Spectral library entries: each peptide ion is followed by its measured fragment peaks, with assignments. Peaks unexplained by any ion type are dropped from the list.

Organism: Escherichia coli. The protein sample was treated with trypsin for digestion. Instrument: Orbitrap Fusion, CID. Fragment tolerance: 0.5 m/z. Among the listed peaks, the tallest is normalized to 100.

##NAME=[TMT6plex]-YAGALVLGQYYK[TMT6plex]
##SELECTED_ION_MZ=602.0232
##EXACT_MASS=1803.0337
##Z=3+
Peak m/z	norm. int.	Annotation
376.23	37	y1
377.08	8	y1 isotope
402.74	22	b6++
444.18	14	y5++
459.15	22	b7++
487.77	14	b8++
501.01	13	y6++
539.25	77	y2
551.91	34	b9++
633.85	100	b10++
702.34	29	y3
703.38	16	y3 isotope
705.36	12	b5
715.15	45	b11++
804.43	31	b6
805.41	18	b6 isotope
830.39	8	y4
887.50	16	y5
917.57	9	b7
918.49	6	b7 isotope
974.57	6	b8
How sure: very high, 99%

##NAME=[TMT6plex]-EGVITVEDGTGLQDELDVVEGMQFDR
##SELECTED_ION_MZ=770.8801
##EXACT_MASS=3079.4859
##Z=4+
Peak m/z	norm. int.	Annotation
437.20	24	y3
515.23	12	b3
565.19	38	y4
566.10	13	y4 isotope
628.35	26	b4
629.35	11	b4 isotope
696.26	27	y5
697.44	15	y5 isotope
711.39	17	b5-H2O
729.35	27	b5
753.28	100	y6
754.30	30	y6 isotope
828.49	35	b6
829.52	15	b6 isotope
841.16	33	y14++
882.33	66	y7
883.32	26	y7 isotope
897.71	43	y15++
925.73	62	y16++
957.56	17	b7
976.40	14	y17++
981.38	25	y8
1000.93	14	b17++
1005.32	57	y18++
1050.53	15	b18++
1062.66	53	y19++
1127.01	28	y20++
How sure: very high, 99%

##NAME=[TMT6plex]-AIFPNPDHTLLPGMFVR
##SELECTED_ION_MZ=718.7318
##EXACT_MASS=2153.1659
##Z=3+
Peak m/z	norm. int.	Annotation
561.29	57	b3 or b8++
585.86	18	y10++
602.78	39	b9-H2O++
612.03	73	b9++
659.38	56	b10-H2O++
668.34	40	b10++
682.75	20	y12-H2O++
692.09	30	y12++
706.33	100	y6
772.38	50	b5
819.42	44	y7
820.39	28	y7 isotope
932.47	41	y8
984.53	55	b7
985.54	43	b7 isotope
990.48	18	b16++
1033.52	37	y9
1170.57	8	y10
1171.62	7	y10 isotope
How sure: very high, 99%

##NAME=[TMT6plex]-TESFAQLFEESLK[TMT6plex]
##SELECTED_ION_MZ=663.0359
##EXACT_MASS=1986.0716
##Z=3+
Peak m/z	norm. int.	Annotation
376.22	67	y1
377.15	7	y1 isotope
447.27	3	b6++
489.29	16	y2
490.33	4	y2 isotope
503.71	8	b7++
576.28	8	y3
577.33	17	b8++
642.02	20	b9++
687.40	3	y4-H2O
705.37	7	y4
706.38	28	b10++
740.76	23	b11-H2O++
749.82	25	b11++
797.32	100	b12-H2O++
806.37	19	b12++
816.39	3	y5-H2O
834.52	4	y5
893.31	4	b6
894.35	2	b6 isotope
981.46	2	y6
1006.47	10	b7
1007.52	3	b7 isotope
1153.54	6	b8
1154.65	3	b8 isotope
How sure: very high, 99%

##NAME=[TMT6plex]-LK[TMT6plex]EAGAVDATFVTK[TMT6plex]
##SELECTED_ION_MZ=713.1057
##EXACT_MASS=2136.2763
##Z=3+
Peak m/z	norm. int.	Annotation
350.86	7	b2++
376.23	24	y1
477.28	19	y2
479.38	10	b5++
564.43	52	b7++
576.29	33	y3
621.81	100	b8++
657.48	58	b9++
683.44	11	b2-NH3
698.89	37	b10-H2O++
723.34	33	y4
724.51	11	y4 isotope
781.44	28	b11++
824.46	15	y5
830.84	34	b12++
881.45	18	b13++
895.40	40	y6
898.12	21	y13++
How sure: very high, 99%